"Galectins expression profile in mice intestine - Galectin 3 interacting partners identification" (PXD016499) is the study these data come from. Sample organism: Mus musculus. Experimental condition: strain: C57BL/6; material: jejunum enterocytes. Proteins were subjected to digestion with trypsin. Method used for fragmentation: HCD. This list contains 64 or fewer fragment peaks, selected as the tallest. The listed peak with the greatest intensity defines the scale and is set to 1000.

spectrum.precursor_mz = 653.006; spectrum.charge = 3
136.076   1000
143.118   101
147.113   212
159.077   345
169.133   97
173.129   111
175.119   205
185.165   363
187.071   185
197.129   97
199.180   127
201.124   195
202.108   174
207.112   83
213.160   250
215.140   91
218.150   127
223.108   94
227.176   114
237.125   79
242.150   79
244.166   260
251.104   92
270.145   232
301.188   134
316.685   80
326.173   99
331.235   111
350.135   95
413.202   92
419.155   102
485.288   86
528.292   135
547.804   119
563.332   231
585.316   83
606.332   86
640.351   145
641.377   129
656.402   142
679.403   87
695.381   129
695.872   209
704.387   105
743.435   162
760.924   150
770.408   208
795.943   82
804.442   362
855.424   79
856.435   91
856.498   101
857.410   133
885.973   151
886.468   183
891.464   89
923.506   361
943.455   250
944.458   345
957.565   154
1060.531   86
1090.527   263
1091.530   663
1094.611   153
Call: DAYSIQGQHTISPLDLAK
Probability correct: 0.99
Modifications: none | Molecular formula: C86H137N23O29 | Calculated mass: 1955.9953 Da | Bonds covered: 12 of 17 | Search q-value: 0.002 | From protein: Poly(rC)-binding protein 1 (Pcbp1, P60335) | Position in protein: 220-237 | Taxon: Mus musculus | Cleavage: one end was not made by the enzyme
Identified fragments: y1 (147.113), y2 (218.150), y3 (331.235), y6 (656.402), y7 (743.435), y9 (957.565), y10 (1094.611), y12^2 (640.351), y13^2 (704.387), y14^2 (760.924), y15^2 (804.442), y16^2 (885.973), b2 (187.071), b3 (350.135), y2-NH3 (201.124), y13-H2O^2 (695.381), y13-NH3^2 (695.872), b4-H2O (419.155), a2 (159.077), TI-H2O internal (197.129), TI internal (215.140), YS-CO internal (223.108), IQ internal (242.150), YS internal (251.104), PLD internal (326.173), SPLD internal (413.202), Y immonium (136.076), y16^2 M+1 (886.468)